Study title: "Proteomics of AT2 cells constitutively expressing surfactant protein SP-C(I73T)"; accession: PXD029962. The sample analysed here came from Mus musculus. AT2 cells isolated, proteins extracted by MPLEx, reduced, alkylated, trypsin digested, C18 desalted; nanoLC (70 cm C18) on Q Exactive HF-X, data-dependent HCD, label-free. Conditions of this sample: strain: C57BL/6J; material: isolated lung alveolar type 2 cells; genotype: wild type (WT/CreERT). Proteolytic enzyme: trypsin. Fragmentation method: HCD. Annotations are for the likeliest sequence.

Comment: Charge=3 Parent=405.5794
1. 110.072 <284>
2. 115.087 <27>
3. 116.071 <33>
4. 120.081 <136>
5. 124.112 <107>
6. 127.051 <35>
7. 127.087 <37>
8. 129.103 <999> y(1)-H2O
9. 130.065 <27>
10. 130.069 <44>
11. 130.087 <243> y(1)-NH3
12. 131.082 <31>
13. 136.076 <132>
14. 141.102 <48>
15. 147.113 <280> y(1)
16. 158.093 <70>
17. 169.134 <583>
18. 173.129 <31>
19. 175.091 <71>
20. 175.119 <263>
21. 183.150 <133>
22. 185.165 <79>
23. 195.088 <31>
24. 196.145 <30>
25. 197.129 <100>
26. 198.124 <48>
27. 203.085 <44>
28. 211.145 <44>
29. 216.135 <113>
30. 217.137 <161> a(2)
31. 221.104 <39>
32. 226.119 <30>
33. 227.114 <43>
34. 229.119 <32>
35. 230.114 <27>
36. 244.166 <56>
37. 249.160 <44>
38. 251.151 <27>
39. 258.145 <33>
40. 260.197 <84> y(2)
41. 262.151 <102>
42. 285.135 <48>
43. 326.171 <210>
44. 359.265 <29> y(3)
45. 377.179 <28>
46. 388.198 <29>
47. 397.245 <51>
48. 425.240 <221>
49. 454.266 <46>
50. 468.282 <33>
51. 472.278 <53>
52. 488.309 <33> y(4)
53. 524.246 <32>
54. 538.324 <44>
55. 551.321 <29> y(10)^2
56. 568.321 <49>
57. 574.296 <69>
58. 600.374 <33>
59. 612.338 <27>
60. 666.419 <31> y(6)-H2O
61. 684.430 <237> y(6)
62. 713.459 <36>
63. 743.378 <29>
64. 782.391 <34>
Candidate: LMASKPVEVIK, secure
Intensity explained: 34%
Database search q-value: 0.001
Protein: Integrator complex subunit 4 (Ints4, Q8CIM8)
Protein positions: 788-798
Observed mass: 1213.716 Da
Order not fixed by the main ion series: M2-K5, P6-V7